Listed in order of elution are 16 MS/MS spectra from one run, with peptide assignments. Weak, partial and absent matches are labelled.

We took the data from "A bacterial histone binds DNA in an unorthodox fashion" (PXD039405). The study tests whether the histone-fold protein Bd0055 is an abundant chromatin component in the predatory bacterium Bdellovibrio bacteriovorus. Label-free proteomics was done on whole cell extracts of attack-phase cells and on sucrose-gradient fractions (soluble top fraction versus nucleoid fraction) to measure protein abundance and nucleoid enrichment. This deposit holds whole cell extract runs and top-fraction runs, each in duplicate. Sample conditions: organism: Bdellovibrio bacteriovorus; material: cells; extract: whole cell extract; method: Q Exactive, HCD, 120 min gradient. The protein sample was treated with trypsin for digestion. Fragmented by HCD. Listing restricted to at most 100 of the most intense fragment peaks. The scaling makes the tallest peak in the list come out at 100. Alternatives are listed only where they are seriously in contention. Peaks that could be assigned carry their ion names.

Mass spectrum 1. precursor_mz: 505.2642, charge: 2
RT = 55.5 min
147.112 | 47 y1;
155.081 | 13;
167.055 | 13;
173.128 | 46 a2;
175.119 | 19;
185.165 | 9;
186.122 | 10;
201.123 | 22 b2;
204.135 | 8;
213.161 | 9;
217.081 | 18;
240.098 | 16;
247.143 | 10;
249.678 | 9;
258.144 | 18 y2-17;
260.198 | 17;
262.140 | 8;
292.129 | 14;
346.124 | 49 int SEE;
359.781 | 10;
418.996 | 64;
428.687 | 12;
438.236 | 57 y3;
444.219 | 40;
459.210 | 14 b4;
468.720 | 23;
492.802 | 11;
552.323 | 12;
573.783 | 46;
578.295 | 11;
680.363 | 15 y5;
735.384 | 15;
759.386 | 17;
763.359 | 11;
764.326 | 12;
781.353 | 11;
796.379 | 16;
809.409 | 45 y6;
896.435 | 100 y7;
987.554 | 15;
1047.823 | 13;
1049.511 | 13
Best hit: ISEEIYQK - 0.99
Modified residues: none
Calculated mass: 1008.5128 Da
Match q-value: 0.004

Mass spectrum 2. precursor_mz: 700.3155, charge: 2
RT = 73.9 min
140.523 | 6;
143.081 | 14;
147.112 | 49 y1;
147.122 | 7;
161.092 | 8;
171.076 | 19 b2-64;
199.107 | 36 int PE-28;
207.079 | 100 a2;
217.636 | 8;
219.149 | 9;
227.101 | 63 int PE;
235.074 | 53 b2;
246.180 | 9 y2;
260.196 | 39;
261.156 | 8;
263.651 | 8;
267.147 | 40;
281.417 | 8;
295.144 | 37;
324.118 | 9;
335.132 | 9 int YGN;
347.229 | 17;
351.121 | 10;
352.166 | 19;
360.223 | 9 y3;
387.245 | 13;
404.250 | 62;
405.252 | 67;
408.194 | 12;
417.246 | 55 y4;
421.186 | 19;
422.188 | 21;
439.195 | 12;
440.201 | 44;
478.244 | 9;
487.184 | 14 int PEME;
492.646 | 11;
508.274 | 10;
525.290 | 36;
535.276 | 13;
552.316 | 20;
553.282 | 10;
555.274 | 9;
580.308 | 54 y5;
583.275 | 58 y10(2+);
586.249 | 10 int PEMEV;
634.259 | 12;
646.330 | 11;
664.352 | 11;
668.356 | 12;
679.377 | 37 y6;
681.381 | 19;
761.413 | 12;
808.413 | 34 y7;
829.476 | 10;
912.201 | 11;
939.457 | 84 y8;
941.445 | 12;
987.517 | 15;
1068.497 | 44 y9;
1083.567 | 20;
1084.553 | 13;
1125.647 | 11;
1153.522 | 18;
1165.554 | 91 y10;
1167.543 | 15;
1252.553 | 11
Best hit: M(ox)SPEMEVYGNVK - 0.99
Modified residues: oxidation on M1
Calculated mass: 1398.6159 Da
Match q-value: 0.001

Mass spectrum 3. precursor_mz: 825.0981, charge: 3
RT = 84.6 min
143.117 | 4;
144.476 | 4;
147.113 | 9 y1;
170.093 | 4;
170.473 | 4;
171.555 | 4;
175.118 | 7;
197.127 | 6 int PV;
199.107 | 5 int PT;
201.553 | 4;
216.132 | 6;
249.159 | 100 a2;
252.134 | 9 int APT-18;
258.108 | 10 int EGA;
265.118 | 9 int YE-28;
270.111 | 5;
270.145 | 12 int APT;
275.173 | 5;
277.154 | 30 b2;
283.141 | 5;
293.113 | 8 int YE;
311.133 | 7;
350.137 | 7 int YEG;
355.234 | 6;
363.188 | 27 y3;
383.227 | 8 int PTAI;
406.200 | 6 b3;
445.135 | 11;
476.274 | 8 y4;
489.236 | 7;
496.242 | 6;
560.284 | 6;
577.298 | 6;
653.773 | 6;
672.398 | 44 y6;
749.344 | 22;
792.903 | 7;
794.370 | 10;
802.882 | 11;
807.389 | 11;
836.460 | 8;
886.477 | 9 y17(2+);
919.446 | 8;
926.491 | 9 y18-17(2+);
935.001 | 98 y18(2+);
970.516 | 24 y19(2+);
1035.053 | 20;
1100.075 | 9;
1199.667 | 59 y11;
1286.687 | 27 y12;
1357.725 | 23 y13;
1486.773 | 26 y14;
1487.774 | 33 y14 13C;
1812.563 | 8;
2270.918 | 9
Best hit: LYEGAAPTAIEASPSK(cam)SAPVISEK - 0.70

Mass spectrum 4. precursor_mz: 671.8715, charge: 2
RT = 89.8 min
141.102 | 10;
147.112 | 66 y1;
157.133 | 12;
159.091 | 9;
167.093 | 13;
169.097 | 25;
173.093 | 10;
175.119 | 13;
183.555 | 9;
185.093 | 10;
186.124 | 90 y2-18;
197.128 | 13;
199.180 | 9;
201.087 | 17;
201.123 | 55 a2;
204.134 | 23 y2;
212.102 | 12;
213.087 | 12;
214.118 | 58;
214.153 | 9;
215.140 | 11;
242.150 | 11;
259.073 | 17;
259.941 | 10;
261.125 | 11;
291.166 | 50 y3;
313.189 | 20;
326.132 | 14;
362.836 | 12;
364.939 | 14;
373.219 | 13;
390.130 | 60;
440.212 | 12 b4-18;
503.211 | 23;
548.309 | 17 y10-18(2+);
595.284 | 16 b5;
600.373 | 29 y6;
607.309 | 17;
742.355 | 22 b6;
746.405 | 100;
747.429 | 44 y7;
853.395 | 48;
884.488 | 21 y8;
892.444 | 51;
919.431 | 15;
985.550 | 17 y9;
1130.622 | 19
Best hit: DLQTHFPVISGK picked at isotope +1 - 0.90
Modified residues: none
Calculated mass: 1340.7089 Da
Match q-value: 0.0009

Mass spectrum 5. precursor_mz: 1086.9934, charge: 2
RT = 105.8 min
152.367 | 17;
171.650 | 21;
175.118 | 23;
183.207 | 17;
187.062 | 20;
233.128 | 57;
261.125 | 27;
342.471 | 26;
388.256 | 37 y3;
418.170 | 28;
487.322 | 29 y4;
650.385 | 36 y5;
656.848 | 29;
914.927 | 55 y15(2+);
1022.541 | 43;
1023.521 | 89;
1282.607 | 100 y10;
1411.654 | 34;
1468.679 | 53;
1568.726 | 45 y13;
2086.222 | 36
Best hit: VEDPYTGQMQDEEYVQIK picked at isotope +1 - 0.90
Modified residues: none
Calculated mass: 2170.9729 Da
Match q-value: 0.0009

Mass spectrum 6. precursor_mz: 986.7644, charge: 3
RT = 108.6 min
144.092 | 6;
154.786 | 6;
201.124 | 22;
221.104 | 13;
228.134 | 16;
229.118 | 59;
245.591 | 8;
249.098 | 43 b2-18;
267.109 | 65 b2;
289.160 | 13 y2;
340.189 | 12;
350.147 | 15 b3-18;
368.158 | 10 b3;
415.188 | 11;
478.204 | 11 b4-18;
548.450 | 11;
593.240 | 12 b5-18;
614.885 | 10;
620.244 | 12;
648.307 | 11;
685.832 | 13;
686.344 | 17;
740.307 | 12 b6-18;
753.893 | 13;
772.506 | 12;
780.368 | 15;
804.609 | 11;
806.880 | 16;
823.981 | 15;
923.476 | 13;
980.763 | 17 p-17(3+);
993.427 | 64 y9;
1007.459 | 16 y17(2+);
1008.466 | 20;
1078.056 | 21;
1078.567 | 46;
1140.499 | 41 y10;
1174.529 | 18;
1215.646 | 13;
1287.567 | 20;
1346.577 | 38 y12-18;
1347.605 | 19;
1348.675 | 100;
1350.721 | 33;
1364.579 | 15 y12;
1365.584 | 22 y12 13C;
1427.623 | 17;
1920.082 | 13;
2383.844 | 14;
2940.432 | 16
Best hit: EHTQDFADFQVQFSHFGSTNSEENR picked at isotope +1 - 0.90
Modified residues: none
Calculated mass: 2956.2648 Da
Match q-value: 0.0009

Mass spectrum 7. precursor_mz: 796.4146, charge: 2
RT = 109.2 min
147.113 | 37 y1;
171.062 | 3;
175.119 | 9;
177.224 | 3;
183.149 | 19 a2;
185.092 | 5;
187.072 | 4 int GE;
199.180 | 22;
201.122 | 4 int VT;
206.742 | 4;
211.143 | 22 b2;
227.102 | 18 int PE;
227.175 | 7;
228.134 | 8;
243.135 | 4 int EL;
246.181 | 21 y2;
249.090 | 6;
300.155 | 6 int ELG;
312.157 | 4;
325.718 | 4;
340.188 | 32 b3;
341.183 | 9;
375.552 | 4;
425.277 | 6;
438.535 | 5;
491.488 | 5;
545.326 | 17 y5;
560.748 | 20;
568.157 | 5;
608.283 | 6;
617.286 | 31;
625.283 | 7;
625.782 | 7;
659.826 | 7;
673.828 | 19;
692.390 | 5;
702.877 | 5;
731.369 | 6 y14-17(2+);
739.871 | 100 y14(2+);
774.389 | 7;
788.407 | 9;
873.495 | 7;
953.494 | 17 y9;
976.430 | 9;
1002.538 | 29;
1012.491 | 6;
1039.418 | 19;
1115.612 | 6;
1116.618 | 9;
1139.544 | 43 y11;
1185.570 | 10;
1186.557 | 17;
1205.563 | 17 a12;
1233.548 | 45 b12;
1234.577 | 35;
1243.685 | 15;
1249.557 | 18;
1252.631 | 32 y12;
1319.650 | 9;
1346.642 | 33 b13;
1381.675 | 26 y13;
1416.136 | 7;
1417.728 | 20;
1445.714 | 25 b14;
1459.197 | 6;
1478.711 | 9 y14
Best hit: LPELGEGVTEGELVK with a sodium ion in place of a proton (+21.982 Da) (unlocalised) - 0.90

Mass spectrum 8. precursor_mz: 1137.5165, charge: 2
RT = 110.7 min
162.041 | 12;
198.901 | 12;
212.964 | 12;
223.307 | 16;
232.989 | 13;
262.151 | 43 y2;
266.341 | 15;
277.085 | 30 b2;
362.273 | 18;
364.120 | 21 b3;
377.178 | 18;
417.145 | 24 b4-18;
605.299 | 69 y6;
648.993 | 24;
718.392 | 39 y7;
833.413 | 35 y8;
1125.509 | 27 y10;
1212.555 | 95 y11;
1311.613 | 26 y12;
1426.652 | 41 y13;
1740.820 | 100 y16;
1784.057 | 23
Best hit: M(ox)ESAVSNLDVSYEN(deam)LSAANSR - 0.85; alternatively M(ox)ESAVSNLDVSYENLSAAN(deam)SR - 0.15
Modified residues: oxidation on M1 and deamidation on N14
Calculated mass: 2273.0118 Da
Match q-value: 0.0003

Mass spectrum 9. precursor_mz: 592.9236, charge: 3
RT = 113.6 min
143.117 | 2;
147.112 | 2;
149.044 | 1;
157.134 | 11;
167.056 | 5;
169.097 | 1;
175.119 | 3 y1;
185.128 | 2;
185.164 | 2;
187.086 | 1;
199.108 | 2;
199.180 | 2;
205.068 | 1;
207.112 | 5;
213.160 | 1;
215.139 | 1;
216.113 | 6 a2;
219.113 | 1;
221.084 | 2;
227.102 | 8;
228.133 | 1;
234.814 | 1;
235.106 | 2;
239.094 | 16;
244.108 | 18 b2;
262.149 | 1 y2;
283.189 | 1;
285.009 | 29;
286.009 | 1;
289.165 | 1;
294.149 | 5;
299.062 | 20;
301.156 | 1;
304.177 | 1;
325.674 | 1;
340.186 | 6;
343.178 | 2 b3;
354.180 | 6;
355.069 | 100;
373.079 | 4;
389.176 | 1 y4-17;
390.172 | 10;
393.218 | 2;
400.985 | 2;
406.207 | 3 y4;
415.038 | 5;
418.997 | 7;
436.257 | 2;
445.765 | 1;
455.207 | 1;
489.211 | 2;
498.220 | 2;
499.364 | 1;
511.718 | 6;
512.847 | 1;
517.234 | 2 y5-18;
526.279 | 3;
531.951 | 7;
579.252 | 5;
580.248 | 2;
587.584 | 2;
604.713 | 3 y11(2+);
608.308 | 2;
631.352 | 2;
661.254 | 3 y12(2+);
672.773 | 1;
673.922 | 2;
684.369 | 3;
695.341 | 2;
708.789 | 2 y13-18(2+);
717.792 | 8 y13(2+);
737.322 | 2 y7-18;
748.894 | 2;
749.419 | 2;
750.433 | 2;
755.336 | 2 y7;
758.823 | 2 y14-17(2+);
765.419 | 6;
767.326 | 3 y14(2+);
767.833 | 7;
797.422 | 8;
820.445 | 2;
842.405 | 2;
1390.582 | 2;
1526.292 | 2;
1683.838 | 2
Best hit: GWVIIGDENYGEGSSR and a potassium ion in place of a proton (+37.956 Da), position not fixed by the fragments - 0.40

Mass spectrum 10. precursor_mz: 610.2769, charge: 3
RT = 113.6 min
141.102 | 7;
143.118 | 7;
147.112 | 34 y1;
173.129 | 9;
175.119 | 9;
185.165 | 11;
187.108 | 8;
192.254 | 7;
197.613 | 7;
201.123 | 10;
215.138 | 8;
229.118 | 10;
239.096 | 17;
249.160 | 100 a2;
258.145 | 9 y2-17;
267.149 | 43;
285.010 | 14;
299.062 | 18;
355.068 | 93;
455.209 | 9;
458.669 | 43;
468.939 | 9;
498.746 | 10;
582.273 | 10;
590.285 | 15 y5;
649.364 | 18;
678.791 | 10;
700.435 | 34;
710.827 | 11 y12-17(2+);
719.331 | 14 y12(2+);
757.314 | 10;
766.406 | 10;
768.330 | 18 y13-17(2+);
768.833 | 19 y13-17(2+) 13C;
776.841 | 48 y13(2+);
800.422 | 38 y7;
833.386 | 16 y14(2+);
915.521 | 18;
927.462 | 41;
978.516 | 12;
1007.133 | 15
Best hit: YIDEEVEIPLDEAQK and a calcium ion in place of two protons (+37.947 Da), position not fixed by the fragments - 0.40

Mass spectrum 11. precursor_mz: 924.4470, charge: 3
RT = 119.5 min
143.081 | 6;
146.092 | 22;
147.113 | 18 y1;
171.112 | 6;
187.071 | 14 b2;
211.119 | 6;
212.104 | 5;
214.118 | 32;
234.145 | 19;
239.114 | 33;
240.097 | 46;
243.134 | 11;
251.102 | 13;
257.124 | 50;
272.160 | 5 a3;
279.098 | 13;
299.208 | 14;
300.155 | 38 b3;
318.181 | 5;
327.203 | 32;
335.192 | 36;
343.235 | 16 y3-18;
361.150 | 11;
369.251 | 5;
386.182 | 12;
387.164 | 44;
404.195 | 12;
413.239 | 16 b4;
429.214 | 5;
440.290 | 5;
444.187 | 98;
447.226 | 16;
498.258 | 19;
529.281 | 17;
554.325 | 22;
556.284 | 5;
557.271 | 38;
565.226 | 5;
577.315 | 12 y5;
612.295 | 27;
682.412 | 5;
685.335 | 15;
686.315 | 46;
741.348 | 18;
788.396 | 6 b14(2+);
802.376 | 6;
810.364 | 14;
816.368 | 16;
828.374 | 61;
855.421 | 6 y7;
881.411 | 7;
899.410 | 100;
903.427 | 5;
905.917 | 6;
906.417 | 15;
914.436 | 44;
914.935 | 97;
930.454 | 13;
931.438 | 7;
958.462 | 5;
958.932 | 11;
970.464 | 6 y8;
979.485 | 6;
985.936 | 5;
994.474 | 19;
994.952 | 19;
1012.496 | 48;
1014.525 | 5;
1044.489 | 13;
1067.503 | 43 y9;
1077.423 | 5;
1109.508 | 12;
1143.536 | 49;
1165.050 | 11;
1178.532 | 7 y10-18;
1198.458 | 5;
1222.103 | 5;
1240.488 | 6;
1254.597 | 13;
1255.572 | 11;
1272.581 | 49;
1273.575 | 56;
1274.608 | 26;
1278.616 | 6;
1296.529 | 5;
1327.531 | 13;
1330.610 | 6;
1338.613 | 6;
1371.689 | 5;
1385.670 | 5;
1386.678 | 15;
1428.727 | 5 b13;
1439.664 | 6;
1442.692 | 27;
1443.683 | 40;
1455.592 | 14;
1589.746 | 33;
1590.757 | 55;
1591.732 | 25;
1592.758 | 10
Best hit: GELLLTHLHEGIDM(ox)Q(deam)PDFMSETLK - 0.50; alternatively GELLLTHLHEGIDM(ox)QPDFMSETLK picked at isotope +1 - 0.35

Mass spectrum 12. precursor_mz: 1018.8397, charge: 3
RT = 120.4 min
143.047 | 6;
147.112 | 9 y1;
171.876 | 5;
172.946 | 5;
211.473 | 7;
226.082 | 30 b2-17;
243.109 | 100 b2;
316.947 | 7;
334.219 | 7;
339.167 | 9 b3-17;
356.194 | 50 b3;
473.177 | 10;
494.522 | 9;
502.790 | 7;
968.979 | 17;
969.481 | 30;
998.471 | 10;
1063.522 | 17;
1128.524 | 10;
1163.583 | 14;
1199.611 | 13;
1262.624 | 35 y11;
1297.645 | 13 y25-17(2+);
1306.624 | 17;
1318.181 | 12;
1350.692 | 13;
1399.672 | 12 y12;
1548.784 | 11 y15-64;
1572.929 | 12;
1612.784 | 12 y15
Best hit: NQLSNTATVEQAALGGVHPVAEM(ox)LNVMDK picked at isotope +1 - 0.30; alternatively NQLSNTATVEQAALGGVHPVAEMLNVM(ox)DK picked at isotope +1 - 0.20; alternatively NQLSNTATVEQ(deam)AALGGVHPVAEM(ox)LNVMDK - 0.10

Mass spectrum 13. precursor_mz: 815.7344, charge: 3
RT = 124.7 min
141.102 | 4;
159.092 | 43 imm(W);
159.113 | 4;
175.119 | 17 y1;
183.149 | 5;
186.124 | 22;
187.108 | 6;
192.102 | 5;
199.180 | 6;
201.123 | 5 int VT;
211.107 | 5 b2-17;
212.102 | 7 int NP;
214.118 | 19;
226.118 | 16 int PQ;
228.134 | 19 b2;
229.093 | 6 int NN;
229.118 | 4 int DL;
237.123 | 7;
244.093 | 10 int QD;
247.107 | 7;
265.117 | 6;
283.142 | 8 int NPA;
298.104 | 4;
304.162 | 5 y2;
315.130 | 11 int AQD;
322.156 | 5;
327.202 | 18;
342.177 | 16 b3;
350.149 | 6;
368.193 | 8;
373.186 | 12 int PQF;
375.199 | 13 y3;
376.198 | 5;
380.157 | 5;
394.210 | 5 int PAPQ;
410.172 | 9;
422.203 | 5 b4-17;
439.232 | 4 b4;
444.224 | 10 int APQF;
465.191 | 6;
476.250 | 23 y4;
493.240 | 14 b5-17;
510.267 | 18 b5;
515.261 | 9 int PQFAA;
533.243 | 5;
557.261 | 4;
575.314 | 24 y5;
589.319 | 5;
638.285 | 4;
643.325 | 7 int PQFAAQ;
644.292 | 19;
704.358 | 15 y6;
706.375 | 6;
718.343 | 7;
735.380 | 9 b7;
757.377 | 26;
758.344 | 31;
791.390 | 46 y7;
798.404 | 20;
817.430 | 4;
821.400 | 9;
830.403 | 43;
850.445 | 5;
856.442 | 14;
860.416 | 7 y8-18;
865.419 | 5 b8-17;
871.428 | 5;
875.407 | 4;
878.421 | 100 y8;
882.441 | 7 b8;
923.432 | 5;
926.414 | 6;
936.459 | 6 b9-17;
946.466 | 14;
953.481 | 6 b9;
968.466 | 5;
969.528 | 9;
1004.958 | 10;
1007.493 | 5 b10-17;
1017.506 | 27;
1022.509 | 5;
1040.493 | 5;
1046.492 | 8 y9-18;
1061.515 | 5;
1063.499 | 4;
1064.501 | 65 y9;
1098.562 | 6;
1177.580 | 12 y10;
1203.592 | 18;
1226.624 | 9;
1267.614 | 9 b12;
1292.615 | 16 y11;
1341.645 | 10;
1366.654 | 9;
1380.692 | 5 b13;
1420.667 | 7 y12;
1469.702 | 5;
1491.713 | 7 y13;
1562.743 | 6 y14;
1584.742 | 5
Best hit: LNNPAPQFAAQDLWSSEVTAER picked at isotope +1 - 0.99
Modified residues: none
Calculated mass: 2443.1768 Da
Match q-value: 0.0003

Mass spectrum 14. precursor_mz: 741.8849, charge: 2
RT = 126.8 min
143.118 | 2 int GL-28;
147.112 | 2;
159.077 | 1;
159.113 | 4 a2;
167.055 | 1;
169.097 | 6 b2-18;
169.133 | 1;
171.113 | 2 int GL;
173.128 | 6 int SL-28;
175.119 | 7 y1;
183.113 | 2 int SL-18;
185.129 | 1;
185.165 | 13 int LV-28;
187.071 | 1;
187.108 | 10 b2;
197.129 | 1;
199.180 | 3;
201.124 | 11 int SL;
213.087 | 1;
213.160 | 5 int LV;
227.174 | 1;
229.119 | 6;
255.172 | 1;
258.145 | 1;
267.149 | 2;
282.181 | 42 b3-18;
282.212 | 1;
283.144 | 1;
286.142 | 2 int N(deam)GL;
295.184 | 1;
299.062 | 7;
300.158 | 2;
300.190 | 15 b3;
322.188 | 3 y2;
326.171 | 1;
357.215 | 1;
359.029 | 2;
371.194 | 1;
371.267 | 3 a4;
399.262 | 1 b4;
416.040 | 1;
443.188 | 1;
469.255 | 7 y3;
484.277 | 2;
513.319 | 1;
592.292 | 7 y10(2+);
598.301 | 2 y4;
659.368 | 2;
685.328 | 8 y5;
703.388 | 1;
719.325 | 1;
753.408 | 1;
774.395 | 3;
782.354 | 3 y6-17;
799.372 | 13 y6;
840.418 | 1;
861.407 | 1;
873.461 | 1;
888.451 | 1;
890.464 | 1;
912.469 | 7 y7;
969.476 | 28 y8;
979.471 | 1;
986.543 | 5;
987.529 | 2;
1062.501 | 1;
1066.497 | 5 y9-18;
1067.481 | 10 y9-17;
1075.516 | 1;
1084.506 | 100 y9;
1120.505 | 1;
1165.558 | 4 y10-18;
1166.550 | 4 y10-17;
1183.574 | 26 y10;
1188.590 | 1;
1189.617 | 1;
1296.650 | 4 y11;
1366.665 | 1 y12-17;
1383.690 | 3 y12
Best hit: VSLVN(deam)GLNSEFFR - 0.99
Modified residues: deamidation on N5
Calculated mass: 1481.7514 Da
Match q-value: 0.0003

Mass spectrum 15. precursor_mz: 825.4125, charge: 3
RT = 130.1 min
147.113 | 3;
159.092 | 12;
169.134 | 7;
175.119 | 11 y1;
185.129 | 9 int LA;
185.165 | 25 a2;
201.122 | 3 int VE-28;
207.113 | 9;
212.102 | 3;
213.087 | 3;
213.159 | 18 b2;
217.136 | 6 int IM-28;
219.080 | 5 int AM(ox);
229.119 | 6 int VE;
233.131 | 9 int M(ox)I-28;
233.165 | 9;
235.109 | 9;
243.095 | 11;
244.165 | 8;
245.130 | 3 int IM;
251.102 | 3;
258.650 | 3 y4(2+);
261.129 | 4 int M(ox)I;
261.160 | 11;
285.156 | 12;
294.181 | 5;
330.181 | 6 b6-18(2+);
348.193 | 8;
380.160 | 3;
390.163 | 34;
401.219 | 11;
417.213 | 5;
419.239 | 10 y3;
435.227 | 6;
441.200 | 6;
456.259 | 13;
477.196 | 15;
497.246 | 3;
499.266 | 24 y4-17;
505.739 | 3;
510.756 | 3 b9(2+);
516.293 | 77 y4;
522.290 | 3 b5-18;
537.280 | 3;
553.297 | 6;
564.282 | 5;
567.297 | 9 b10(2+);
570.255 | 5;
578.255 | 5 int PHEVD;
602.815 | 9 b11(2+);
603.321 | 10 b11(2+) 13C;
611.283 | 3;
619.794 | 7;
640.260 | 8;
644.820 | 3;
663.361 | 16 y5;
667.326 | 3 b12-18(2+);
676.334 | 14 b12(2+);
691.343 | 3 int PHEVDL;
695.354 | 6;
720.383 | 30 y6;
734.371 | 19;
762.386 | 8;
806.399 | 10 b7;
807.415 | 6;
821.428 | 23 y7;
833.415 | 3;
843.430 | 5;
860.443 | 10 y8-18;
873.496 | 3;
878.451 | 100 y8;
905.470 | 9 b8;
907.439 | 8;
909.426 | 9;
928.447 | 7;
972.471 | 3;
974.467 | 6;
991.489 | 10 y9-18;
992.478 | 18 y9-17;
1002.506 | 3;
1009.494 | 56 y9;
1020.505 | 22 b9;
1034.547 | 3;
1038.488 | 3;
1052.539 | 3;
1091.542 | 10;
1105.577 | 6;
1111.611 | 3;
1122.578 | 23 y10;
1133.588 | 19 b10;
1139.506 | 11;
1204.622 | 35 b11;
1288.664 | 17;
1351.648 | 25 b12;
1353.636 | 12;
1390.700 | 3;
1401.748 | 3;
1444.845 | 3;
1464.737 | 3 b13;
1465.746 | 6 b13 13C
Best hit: IVETPHEVDLAM(ox)IMGTGFPPFR picked at isotope +1 - 0.99
Modified residues: oxidation on M12
Calculated mass: 2472.2181 Da
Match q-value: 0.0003

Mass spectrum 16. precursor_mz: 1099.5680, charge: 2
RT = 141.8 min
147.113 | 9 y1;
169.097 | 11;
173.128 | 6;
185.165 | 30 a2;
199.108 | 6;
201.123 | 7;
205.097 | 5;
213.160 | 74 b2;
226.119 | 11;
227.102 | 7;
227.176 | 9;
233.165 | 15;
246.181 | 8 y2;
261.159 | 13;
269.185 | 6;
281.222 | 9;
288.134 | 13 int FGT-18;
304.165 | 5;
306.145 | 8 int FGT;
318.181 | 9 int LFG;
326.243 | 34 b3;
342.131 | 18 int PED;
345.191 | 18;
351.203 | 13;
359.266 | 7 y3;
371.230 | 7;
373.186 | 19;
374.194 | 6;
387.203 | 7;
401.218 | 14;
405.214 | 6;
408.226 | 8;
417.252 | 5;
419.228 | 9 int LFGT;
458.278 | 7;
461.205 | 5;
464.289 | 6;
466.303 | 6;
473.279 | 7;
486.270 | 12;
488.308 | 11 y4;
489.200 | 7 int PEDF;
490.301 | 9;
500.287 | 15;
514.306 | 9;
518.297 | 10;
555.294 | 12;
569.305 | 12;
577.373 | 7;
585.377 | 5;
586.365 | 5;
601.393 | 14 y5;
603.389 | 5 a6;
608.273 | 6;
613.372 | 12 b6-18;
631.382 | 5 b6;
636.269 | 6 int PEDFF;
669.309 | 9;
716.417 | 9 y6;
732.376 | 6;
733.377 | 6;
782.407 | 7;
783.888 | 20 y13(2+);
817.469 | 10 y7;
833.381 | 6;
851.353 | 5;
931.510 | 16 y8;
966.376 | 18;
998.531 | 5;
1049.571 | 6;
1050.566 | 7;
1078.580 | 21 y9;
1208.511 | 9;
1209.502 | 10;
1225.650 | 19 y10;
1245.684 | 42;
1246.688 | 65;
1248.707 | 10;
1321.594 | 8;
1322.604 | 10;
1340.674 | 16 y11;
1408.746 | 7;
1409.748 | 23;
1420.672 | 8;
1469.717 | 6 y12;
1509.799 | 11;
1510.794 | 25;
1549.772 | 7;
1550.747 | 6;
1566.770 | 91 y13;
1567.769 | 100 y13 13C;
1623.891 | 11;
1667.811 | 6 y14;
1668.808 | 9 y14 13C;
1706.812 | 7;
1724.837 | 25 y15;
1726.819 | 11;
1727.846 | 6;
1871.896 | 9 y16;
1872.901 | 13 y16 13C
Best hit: VLLFGTPEDFFNTDIELVK picked at isotope +1 - 0.90
Modified residues: none
Calculated mass: 2196.1354 Da
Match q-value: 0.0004